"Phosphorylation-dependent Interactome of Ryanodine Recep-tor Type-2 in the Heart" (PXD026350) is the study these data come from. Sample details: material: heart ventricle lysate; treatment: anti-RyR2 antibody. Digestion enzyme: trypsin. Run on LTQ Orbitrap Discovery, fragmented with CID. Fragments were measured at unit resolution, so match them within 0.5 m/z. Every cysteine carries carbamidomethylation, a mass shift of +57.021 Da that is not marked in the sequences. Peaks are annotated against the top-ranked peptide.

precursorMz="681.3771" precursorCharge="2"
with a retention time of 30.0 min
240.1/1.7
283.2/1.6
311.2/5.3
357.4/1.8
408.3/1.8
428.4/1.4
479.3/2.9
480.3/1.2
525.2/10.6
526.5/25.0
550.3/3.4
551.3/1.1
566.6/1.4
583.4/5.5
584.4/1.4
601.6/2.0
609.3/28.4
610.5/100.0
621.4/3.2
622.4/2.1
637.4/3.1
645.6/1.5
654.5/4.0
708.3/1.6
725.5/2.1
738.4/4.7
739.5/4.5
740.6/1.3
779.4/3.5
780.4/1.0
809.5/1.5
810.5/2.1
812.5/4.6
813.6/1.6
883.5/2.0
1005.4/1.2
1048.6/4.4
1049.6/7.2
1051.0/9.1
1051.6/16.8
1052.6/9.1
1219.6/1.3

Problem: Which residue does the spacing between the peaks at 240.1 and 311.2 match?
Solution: With a residue mass of 71.0, alanine (A) matches the gap of 71.1.

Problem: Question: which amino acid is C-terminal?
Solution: Lysine, written K.

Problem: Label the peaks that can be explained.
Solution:
mz,ion
240.1,b3+
311.2,b4+
408.3,b5+
479.3,b6+
480.3,b6+ isotope
526.5,y11++
550.3,b7+
551.3,b7+ isotope
583.4,y5+
584.4,y5+ isotope
609.3,a8+
610.5,y13++
654.5,y6+
725.5,y7+
779.4,b10+
780.4,b10+ isotope
812.5,y8+
813.6,y8+ isotope
883.5,y9+
1051.6,y11+
1052.6,y11+ isotope

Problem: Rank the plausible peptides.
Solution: AAPAPAASAAPEPLK
Match confidence: secure